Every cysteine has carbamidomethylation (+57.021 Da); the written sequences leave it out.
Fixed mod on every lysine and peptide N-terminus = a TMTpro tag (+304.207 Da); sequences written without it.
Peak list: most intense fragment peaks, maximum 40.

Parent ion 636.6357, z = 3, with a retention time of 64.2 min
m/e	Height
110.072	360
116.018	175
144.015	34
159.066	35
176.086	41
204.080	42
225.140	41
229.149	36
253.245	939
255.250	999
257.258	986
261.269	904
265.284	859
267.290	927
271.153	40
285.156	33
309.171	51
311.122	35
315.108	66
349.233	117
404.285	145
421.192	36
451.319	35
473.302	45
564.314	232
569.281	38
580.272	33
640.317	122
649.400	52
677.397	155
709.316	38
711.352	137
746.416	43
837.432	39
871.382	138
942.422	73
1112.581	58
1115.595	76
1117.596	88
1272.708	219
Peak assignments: y4 (569.28), y5 +A (640.32), y6 +A (711.35), y7 +C (871.38), y8 +A (942.42), b1 +V (404.29), b2 +C (564.31), b3 +L (677.40), b4 +C (837.43), a3 (649.40), Imm-H (110.07)
Peptide matches:
1) VCLCEACAAQEHR (prob. 99%)
Formula: C70[13C]7H127N23[15N]2O25S3 | Monoisotopic mass: 1906.8773 Da | Error: +4.2 ppm | Bonds covered: 9 of 12 | Protein match: E3 ubiquitin-protein ligase TRIM47 (Trim47, A0A8C2N5G8) | Residues: 201-213 | Taxon: Cricetulus griseus | Neutral mass: 1906.885 Da | Stretches of unproven order: Q10-R13

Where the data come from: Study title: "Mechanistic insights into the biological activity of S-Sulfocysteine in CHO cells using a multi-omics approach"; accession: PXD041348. This sample is of Cricetulus griseus origin. Sample details: run type: fraction series; strain: CHO-K1 GS; material: cells; extract: tryptic peptides, high pH reversed-phase fraction; fraction: fraction 2. The peptides come from proteins digested with trypsin. Tandem mass spectra were obtained on timsTOF Pro.